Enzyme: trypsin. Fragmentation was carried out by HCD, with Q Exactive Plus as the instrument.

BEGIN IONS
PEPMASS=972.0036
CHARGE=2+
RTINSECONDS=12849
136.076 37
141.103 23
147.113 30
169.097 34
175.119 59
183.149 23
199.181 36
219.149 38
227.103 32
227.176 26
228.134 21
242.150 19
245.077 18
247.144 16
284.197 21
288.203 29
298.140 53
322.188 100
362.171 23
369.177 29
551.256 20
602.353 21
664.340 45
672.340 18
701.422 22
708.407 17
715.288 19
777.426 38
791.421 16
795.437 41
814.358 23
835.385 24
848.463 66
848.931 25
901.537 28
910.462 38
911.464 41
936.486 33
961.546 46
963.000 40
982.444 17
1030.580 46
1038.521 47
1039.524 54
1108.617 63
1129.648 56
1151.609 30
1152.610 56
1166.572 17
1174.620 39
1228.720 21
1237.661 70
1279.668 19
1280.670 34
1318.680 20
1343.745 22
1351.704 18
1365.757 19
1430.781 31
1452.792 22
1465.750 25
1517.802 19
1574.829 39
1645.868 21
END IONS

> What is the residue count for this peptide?
It has 19 residues.

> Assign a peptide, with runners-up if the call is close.
1) APEAGSSDVVESLVQDLVK: 0.99

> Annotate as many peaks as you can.
ion	m/z
y1+ +K	147.11
y5+	602.35
y6+ +V	701.42
y8+ +SL	901.54
y9+ +E	1030.58
y10+ +V	1129.65
y11+ +V	1228.72
y12+ +D	1343.75
y13+ +S	1430.78
y14+ +S	1517.80
y15+ +G	1574.83
y16+ +A	1645.87
y18++ +PE	936.49
b2+ +AP	169.10
b3+ +E	298.14
b4+ +A	369.18
b8+	715.29
b9+ +V	814.36
a2+	141.10
p-H2O++	963.00
Likely interfering peptide: FVDESKEFLAILNDFR [z=2] - y1+ 175.12, b2+ 247.14, y2+ 322.19, b3+ 362.17, y4+ 551.26, y5+ 664.34, y6+ 777.43, b7+ 835.39, y7+ 848.46, y8+ 961.55, y9+ 1108.62, b10+ 1166.57, y10+ 1237.66, b11+ 1279.67, y11+ 1365.76, y12+ 1452.79